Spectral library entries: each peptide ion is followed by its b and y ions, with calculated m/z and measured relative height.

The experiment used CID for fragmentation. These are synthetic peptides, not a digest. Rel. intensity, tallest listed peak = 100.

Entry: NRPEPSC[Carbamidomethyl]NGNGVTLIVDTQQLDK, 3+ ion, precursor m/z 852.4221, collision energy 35
249.127 1 b4++
262.140 3 y2
271.151 2 b2
297.653 1 b5++
316.174 1 y5++
341.169 1 b6++
366.698 1 y6++
368.204 1 b3
375.224 5 y3
421.185 1 b7++
424.211 1 y7++
473.746 3 y8++
478.206 1 b8++
497.247 7 b4
503.282 12 y4
530.288 2 y9++
563.738 2 b10++
592.249 12 b11++
594.299 1 b5
631.341 14 y5
637.354 7 y11++
641.783 44 b12++
681.331 2 b6
692.307 22 b13++
715.398 2 y13++
732.389 38 y6
748.849 49 b14++
772.420 3 y14++
800.931 3 y15++
805.391 73 b15++
847.416 3 y7
912.439 26 b17++
946.484 100 y8
955.405 2 b8
962.963 15 b18++
981.483 1 y18++
1012.427 4 b9
1026.992 24 b19++
1030.010 9 y19++
1059.568 51 y9
1091.021 13 b20++
1094.531 1 y20++
1126.469 4 b10
1143.057 13 y21++
1147.563 41 b21++
1172.652 14 y10
1183.491 2 b11
1205.077 40 b22++
1221.108 1 y22++
1273.700 41 y11
1282.559 13 b12
1372.768 1 y12
1383.607 3 b13
1429.790 1 y13
1496.691 3 b14
1600.854 1 y15
1609.775 1 b15
1708.844 1 b16
1823.870 1 b17
1924.918 1 b18

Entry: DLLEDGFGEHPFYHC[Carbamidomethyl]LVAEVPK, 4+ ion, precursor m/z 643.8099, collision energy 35
229.118 11 b2
236.642 1 y4++
244.166 1 y2
272.160 1 y5++
321.695 1 y6++
342.202 9 b3
343.234 2 y3
351.523 1 y9+++
378.237 1 y7++
454.901 1 y11+++
471.245 4 b4
472.277 1 y4
526.781 1 y9++
532.938 1 y13+++
543.314 1 y5
606.591 1 b15+++
643.293 1 b6
644.286 1 b16+++
679.307 1 b12++
681.847 1 y11++
700.988 1 b18+++
730.374 1 y12++
744.002 1 b19+++
755.466 1 y7
760.838 1 b13++
782.040 100 y20+++
790.362 1 b7
798.903 2 y13++
809.376 1 b21+++
829.368 1 b14++
847.383 1 b8
863.424 1 y14++
909.383 1 b15++
915.497 1 y8
965.925 1 b16++
976.426 1 b9
993.980 1 y17++
1015.459 1 b17++
1051.494 2 y18++
1052.556 3 y9
1113.485 1 b10
1116.015 1 y19++
1165.033 1 b20++
1172.557 1 y20++
1229.099 1 y21++
1362.688 1 y11
1459.740 1 y12
1596.799 1 y13

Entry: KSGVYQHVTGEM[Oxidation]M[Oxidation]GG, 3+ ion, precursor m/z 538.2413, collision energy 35
216.134 1 b2
268.147 1 b5++
273.156 1 b3
280.096 10 y3
372.224 1 b4
400.706 4 b7++
427.132 5 y4
450.240 13 b8++
500.764 18 b9++
529.275 3 b10++
556.174 1 y5
593.796 19 b11++
613.196 3 y6
621.250 2 y11++
663.346 1 b6
667.314 58 b12++
670.784 1 y12++
699.295 1 y13++
714.243 3 y7
740.832 100 b13++
742.811 9 y14++
769.342 3 b14++
800.405 1 b7
813.312 1 y8
899.473 1 b8
950.371 1 y9
1000.521 1 b9
1057.542 1 b10
1186.585 1 b11
1333.620 1 b12

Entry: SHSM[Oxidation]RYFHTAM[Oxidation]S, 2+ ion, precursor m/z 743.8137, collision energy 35
225.098 2 b2
253.085 7 y2
312.130 5 b3
425.170 12 y4
562.229 16 y5
582.256 27 b9++
615.267 2 b5
617.775 69 b10++
691.292 100 b11++
700.298 13 y11++
709.297 18 y6
778.330 19 b6
872.361 12 y7
925.398 19 b7
1062.457 31 b8
1163.505 9 b9
1262.529 3 y10

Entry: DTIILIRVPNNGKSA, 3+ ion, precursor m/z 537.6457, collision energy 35
177.087 1 y2
217.082 6 b2
305.182 1 y3
330.166 15 b3
344.175 8 y7++
362.203 1 y4
393.709 3 y8++
413.263 14 b7++
443.250 32 b4
462.797 12 b8++
471.759 46 y9++
511.324 13 b9++
528.301 58 y10++
556.334 23 b5
568.345 3 b10++
584.844 85 y11++
590.289 2 y6
625.367 4 b11++
641.385 100 y12++
669.418 12 b6
687.342 21 y7
697.928 50 y13++
748.451 3 y14++
761.441 25 b14++
786.410 4 y8
825.519 3 b7
924.588 4 b8
942.512 2 y9
1021.640 1 b9
1135.683 1 b10

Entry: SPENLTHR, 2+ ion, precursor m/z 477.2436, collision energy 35
175.119 15 y1
185.092 13 b2
263.658 1 y4++
312.178 24 y2
314.135 12 b3
320.680 2 y5++
385.201 26 y6++
390.188 1 b7++
413.226 61 y3
428.178 13 b4
433.728 100 y7++
526.310 25 y4
541.262 18 b5
640.353 62 y5
642.309 5 b6
769.395 35 y6
779.368 12 b7
866.448 2 y7

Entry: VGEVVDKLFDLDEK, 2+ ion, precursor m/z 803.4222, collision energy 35
276.155 37 y2
286.140 31 b3
364.203 1 b7++
385.208 29 b4
391.182 17 y3
420.745 1 b8++
440.227 1 y7++
484.277 11 b5
494.279 1 b9++
504.266 86 y4
504.274 86 y8++
551.793 3 b10++
561.787 6 y9++
599.304 23 b6
608.335 1 b11++
611.322 10 y10++
619.293 37 y5
660.856 51 y11++
725.377 18 y12++
727.398 15 b7
730.369 3 b13++
753.888 44 y13++
766.362 71 y6
840.483 40 b8
879.446 77 y7
987.551 29 b9
1007.541 89 y8
1102.578 97 b10
1122.568 100 y9
1215.662 20 b11
1221.636 70 y10
1320.705 10 y11
1330.689 90 b12
1449.747 1 y12
1459.731 19 b13
1506.769 1 y13

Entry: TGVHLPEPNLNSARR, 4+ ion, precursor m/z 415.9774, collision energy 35
159.076 4 b2
163.768 1 y4+++
166.114 1 y2++
175.119 1 y1
198.106 1 b4++
239.477 1 y6+++
245.148 1 y4++
254.648 4 b5++
258.145 1 b3
302.170 3 y5++
303.174 3 b6++
309.842 70 y8+++
331.220 1 y2
358.712 36 y6++
367.695 24 b7++
385.207 40 y10+++
395.204 9 b4
402.257 2 y3
415.733 1 y7++
422.902 2 y11+++
464.260 100 y8++
468.588 7 y12+++
473.243 2 b9++
489.289 1 y4
496.264 17 b14+++
501.611 23 y13+++
508.288 13 b5
520.618 53 y14+++
528.781 4 y9++
529.785 2 b10++
577.307 33 y10++
603.332 1 y5
605.341 1 b6
630.323 1 b12++
633.849 5 y11++
702.379 1 y12++
716.416 1 y6
734.383 11 b7
751.913 1 y13++
780.424 1 y14++
927.512 1 y8
945.479 1 b9